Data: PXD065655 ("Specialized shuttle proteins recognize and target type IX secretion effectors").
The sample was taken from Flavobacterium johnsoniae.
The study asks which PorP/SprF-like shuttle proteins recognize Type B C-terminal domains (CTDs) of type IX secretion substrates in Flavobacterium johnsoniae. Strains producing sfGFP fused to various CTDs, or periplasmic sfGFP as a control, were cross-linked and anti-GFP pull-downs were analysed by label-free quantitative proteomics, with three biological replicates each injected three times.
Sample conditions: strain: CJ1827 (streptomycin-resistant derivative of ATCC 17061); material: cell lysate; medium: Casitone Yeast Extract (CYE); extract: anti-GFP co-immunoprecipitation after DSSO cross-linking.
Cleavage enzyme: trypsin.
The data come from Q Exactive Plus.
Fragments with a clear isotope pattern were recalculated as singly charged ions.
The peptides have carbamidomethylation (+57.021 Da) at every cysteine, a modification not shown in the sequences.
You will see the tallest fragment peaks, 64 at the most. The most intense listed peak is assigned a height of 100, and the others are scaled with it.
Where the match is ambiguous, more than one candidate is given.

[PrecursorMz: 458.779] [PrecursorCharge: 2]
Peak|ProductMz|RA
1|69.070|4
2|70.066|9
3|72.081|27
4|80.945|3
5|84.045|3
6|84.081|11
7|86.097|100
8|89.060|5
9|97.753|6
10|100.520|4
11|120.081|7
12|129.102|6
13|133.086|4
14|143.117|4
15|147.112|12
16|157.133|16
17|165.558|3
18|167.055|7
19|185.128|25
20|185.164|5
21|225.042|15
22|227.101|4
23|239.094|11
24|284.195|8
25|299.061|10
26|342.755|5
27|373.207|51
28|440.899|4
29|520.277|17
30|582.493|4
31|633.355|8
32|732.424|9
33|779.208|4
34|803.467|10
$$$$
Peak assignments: 147.11: y1 +K | 373.21: y3 +PE | 520.28: y4 +F | 633.36: y5 +L | 732.42: y6 +V | 803.47: y7 +A | 185.13: b2 +IA | 284.20: b3 +V | 129.10: y1-H2O | 157.13: a2 | 227.10: internal-PE | 70.07: imm. P | 72.08: imm. V | 84.05: imm. E-H2O | 84.08: imm. K-NH3 | 86.10: imm. L/I | 120.08: imm. F
Sequence: IAVLFPEK - 99%
Mods: none
Calculated mass: 915.5430 Da
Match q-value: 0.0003
Species: Flavobacterium johnsoniae